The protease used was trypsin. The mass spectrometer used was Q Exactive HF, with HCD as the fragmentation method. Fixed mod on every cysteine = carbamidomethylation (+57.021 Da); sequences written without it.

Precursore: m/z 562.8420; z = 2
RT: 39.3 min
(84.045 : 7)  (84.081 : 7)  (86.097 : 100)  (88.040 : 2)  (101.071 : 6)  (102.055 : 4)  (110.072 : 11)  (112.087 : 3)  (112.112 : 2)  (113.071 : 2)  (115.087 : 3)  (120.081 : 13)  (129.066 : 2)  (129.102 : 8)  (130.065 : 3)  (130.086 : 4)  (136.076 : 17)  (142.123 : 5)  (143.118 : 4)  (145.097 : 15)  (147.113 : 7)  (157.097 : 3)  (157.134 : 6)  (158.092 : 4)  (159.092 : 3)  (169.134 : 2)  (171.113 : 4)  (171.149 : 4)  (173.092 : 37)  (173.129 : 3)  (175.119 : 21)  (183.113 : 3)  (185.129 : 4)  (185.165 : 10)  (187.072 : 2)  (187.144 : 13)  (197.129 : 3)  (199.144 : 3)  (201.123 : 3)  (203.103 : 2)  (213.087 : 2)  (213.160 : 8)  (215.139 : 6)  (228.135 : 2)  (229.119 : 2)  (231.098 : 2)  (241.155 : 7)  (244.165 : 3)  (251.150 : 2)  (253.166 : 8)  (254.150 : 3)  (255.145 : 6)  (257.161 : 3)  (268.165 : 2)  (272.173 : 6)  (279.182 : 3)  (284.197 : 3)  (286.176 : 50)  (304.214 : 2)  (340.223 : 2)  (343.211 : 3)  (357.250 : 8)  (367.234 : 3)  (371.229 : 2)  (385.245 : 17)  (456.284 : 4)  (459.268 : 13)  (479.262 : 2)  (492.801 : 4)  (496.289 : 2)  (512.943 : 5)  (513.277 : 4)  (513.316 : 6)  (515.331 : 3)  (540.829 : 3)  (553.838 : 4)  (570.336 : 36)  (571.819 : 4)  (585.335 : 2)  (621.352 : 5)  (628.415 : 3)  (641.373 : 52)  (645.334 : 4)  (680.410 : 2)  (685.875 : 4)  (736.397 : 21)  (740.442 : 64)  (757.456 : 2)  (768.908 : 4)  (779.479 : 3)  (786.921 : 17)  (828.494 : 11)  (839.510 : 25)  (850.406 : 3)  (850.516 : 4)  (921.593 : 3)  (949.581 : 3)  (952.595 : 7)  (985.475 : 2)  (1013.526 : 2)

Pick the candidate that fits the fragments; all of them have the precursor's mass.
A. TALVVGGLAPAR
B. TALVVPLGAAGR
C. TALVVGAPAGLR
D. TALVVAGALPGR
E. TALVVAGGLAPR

E
Ion matches (b and y): 9 for A, 8 for B, 9 for C, 10 for D and 12 for E.

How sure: 99%
Peak assignments:
imm. L/I 86.10
int AG-CO 101.07
imm. R-NH3 112.09
int AG 129.07
int VA-CO 143.12
a2 145.10
int AL-CO 157.13
y1-NH3 158.09
int VA 171.11
int VV-CO 171.15
b2 173.09
y1 175.12
int AL 185.13
int LV-CO 185.17
int VV 199.14
int LV 213.16
int VAG 228.14
y2-NH3 255.15
b3-H2O 268.17
y2 272.17
int ALV 284.20
b3 286.18
y3 343.21
a4 357.25
b4-H2O 367.23
b4 385.25
y5-NH3 496.29
y5 513.32
parent-H2O(2+) 553.84
y6 570.34
y7 641.37
y8 740.44
y9 839.51
y10 952.60